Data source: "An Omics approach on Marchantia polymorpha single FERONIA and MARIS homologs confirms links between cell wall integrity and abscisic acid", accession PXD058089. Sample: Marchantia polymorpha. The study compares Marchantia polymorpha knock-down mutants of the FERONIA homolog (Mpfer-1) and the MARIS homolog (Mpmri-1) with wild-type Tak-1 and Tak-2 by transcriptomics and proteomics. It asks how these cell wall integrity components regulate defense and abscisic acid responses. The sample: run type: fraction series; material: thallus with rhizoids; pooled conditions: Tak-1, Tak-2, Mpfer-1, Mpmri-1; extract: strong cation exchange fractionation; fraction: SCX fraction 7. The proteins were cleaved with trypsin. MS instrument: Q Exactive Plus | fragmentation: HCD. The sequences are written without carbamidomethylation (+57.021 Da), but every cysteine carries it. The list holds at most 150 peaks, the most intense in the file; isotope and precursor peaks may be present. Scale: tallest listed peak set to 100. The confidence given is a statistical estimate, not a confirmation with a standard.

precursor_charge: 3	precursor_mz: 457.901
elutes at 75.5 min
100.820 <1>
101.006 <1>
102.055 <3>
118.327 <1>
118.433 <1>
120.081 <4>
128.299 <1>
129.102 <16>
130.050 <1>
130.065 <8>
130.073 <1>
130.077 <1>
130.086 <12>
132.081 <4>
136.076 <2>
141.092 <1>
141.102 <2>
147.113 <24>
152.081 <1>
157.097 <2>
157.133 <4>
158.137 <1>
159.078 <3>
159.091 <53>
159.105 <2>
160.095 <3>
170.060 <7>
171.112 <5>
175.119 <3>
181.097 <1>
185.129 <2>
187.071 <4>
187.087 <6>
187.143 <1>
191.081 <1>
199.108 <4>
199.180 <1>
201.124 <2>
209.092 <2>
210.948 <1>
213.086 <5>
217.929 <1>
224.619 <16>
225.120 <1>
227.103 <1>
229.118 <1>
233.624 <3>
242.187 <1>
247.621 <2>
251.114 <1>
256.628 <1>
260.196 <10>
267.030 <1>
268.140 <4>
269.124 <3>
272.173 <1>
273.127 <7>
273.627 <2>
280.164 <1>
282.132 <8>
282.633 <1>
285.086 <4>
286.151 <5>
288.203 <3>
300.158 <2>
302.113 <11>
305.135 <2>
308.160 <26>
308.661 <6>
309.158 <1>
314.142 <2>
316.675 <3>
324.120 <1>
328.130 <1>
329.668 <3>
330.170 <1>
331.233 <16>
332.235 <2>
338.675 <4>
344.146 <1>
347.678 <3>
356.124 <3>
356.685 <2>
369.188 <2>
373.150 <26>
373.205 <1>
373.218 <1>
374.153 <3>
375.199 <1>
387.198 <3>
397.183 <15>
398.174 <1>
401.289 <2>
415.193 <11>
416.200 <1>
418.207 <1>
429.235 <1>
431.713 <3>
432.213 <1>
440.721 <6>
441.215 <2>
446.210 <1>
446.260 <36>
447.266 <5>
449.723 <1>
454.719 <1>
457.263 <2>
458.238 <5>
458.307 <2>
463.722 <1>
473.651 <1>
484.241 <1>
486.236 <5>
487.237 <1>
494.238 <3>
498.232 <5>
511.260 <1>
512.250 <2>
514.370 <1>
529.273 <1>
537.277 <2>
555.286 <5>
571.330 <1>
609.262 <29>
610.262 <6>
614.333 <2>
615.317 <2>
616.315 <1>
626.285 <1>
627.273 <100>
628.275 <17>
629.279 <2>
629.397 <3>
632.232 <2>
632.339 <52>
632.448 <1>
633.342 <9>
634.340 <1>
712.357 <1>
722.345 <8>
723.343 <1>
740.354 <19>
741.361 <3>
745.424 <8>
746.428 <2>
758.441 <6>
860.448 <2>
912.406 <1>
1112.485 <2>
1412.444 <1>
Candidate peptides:
* EREPDIWDAIK, probability 0.99
Mods: none
Calculated monoisotopic mass: 1370.6830 Da
Intensity explained: 77%
Bonds covered: 9 of 10
Neutral mass: 1370.681 Da
Interpreted peaks:
y1: 147.113
y2: 260.196
y3: 331.233
y4: 446.260
y5: 632.339
y5++: 316.675
y6: 745.424
y6++: 373.218
y7: 860.448
b2: 286.151
b3: 415.193
b4: 512.250
b4++: 256.628
b5: 627.273
b5++: 314.142
b6: 740.354
b7++: 463.722
y1-H2O: 129.102
y1-NH3: 130.086
y2-H2O: 242.187
y4-NH3: 429.235
y5-H2O: 614.333
y5-NH3: 615.317
y5-NH3++: 308.160
b2-H2O: 268.140
b2-NH3: 269.124
b3-H2O: 397.183
b4-H2O: 494.238
b4-H2O++: 247.621
b5-H2O: 609.262
b5-H2O++: 305.135
b6-H2O: 722.345
b7-H2O++: 454.719
a1: 102.055
a3: 387.198
a6: 712.357
int(AI-CO): 157.133
int(DA-CO): 159.078
int(AI): 185.129
int(DA): 187.071
int(EP-CO): 199.108
int(DI-CO): 201.124
int(EP-H2O): 209.092
int(PD): 213.086
int(EP): 227.103
int(DI): 229.118
int(DAI): 300.158
int(WD): 302.113
int(WDA): 373.150
int(IWDA): 486.236
int(REPD): 498.232
imm. W: 159.091
int(AI-CO) iso1: 158.137
imm. W iso1: 160.095
y5-NH3++ iso1: 308.661
y3 iso1: 332.235
int(WDA) iso1: 374.153
b3 iso1: 416.200
y4 iso1: 447.266
int(IWDA) iso1: 487.237
b5-H2O iso1: 610.262
y5-NH3 iso1: 616.315
b5 iso1: 628.275
b5 iso2: 629.279
y5 iso1: 633.342
y5 iso2: 634.340
b6-H2O iso1: 723.343
b6 iso1: 741.361
y6 iso1: 746.428
Probable second peptide in the scan: GVEDLILR, 2+, precursor 457.77. Ions: b2 157.097, y1 175.119, y2 288.203, y3 401.289, y4 514.370, y5 629.397, y6 758.441